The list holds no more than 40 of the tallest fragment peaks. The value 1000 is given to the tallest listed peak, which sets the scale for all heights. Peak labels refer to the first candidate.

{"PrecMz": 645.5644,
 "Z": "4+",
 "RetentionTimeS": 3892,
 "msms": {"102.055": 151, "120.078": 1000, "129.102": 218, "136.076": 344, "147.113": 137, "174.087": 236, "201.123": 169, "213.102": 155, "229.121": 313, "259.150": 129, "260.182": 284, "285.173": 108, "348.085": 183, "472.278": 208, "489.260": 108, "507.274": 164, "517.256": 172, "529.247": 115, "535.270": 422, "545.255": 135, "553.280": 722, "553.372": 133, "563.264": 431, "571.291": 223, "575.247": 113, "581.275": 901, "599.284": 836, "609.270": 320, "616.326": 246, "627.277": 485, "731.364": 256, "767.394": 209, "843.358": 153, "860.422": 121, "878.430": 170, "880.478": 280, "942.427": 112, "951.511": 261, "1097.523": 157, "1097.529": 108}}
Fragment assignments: 147.113 y1 +K, 472.278 y4 +PDI, 616.326 y6 +GS, 731.364 y7 +N(deam), 878.430 y8 +F, 489.260 y9²⁺ +V, 229.121 b2 +LD, 599.284 b11²⁺, 129.102 y1-H2O, 860.422 y8-H2O, 201.123 a2, 102.055 E immonium, 120.078 F immonium, 136.076 Y immonium
First choice: LDNPSGSLEFHLEYVFN(deam)GSPDIK
Posterior probability: 90%
Mods: deamidation on N17
Precursor error: +2.2 ppm
Explained intensity: 39%
Backbone bonds with an ion: 8 of 22
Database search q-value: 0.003
Observed mass: 2578.228 Da
Order not fixed by the main ion series: L1-D2, N3-H11, L12-Y14, G18-S19, P20-I22

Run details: Protease used: trypsin.